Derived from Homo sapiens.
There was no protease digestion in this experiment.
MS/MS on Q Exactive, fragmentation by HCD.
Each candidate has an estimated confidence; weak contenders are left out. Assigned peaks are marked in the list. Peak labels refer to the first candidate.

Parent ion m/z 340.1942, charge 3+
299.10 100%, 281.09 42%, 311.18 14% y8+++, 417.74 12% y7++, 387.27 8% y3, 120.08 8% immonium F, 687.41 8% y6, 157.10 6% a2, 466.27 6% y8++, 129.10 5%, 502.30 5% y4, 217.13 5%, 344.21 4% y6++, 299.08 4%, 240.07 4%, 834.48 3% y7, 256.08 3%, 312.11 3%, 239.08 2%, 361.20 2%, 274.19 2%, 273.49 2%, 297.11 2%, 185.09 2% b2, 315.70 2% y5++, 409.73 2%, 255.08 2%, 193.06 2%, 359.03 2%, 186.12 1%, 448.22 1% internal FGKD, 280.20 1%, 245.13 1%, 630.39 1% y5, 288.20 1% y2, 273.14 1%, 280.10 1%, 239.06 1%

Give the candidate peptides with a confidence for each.
SPFGKDVRL [99%]